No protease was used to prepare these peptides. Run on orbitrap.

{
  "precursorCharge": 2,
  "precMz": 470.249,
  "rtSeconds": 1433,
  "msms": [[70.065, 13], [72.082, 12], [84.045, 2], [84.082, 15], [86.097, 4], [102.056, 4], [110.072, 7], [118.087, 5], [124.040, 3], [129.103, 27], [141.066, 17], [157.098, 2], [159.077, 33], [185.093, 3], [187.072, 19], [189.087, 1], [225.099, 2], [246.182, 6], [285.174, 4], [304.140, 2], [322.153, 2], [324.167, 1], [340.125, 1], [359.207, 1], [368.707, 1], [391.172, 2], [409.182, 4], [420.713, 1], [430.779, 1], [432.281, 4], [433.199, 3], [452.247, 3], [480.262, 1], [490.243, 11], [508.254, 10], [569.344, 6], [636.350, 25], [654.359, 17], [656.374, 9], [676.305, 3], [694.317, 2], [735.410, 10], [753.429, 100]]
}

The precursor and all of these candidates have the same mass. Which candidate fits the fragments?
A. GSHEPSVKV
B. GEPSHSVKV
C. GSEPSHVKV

Select B (GEPSHSVKV).

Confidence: 99%
Peak identities: y(1) at 118.087, y(2) at 246.182, y(4) at 432.281, y(5) at 569.344, y(5)²⁺ at 285.174, y(6) at 656.374, y(7) at 753.429, b(2) at 187.072, b(7) at 694.317, y(7)-H2O at 735.410, y(7)-NH3²⁺ at 368.707, b(7)-H2O at 676.305, a(2) at 159.077, int PS-CO at 157.098, int PS at 185.093, int SH at 225.099, int PSH-H2O at 304.140, int PSH at 322.153, int HSV at 324.167, int PSHS at 409.182, int PSHSV at 508.254, int PSHSVK at 636.350, immonium P at 70.065, immonium V at 72.082, immonium E-H2O at 84.045, immonium K-NH3 at 84.082, immonium E at 102.056, immonium H at 110.072